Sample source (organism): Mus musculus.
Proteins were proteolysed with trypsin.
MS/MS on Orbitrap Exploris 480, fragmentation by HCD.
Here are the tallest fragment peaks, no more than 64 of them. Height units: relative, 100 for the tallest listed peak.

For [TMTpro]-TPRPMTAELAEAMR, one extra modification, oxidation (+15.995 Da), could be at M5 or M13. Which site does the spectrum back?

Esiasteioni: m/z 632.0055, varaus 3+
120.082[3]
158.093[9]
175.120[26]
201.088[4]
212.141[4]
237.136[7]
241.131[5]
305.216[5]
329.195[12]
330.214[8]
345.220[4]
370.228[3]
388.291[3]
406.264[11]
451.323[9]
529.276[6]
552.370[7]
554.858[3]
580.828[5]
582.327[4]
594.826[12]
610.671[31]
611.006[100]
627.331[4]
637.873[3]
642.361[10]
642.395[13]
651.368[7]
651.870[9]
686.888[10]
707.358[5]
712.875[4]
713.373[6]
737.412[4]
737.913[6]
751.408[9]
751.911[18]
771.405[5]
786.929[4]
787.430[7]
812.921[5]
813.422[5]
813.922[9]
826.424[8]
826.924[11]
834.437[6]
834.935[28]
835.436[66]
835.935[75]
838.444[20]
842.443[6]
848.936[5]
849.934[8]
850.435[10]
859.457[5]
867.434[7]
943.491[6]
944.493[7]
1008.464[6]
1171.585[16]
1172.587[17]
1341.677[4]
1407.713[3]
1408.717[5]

Ion evidence (b8(2+) at 594.826, b10(2+) at 686.888 and b11(2+) at 751.408) fits M13, not M5. The site of modification is M13; the peptide is [TMTpro]-TPRPMTAELAEAM[Oxidation]R.

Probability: 99%
What each peak is: 610.671 = p-CH4SO(3+), 175.120 = y1, 1172.587 = y11-CH4SO isotope, 1171.585 = y11-CH4SO, 642.395 = b3-NH3, 329.195 = y3-CH4SO, 594.826 = b8(2+), 406.264 = b1, 642.361 = b9-H2O(2+), 686.888 = b10(2+), 651.870 = b9(2+) isotope, 751.408 = b11(2+), 158.093 = y1-NH3, 330.214 = b3(2+), 787.430 = b12(2+) isotope, 651.368 = b9(2+), 944.493 = y9-CH4SO isotope, 842.443 = y8-CH4SO, 943.491 = y9-CH4SO, 529.276 = y5-CH4SO, 305.216 = tag ion, 771.405 = y7-CH4SO, 786.929 = b12(2+), 370.228 = b4-NH3(2+)